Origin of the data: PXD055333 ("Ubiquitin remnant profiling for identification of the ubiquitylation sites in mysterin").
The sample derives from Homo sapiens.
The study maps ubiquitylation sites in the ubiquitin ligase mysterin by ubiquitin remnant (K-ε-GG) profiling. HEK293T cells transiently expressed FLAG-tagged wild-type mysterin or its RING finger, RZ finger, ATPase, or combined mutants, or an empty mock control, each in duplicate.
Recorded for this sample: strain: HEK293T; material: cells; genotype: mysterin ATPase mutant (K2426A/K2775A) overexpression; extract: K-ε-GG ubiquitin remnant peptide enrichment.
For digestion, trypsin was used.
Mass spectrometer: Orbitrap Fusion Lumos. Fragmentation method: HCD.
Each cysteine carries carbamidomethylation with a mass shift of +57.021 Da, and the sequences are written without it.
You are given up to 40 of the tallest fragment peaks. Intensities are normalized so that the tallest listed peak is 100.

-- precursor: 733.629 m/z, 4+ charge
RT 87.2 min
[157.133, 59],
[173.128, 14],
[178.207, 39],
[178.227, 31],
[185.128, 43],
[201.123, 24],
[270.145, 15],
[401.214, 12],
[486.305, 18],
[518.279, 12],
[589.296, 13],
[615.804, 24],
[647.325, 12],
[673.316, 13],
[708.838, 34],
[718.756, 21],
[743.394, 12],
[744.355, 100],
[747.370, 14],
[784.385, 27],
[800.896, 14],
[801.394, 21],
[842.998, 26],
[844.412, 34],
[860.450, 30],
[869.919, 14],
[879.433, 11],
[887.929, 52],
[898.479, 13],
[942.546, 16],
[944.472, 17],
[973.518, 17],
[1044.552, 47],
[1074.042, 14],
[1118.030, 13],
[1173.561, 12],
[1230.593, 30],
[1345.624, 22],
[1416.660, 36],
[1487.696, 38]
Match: AILSAK(+114.04)SSTAISSIAADGEFLHELEEK - 99%
PTMs: a diglycine remnant of ubiquitin on K6
Monoisotopic mass: 2930.4873 Da
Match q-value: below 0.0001
Source protein: Nuclear pore complex protein Nup155 (NUP155, O75694)
Position in protein: 1121-1147
Species: Homo sapiens
Observed mass: 2930.487 Da
Marked peaks:
* 157.133 = a2
* 173.128 = int LS-CO
* 185.128 = b2
* 201.123 = int LS
* 401.214 = int SAK(+114.04)
* 518.279 = y4
* 615.804 = y10 2+
* 647.325 = y5
* 673.316 = y11 2+
* 708.838 = y12 2+
* 744.355 = y13 2+
* 784.385 = y6
* 800.896 = y14 2+
* 801.394 = y14 2+ M+1
* 844.412 = y15 2+
* 887.929 = y16 2+
* 944.472 = b19 2+
* 973.518 = b9
* 1044.552 = b10
* 1074.042 = y20 2+
* 1173.561 = y9
* 1230.593 = y10
* 1345.624 = y11
* 1416.660 = y12
* 1487.696 = y13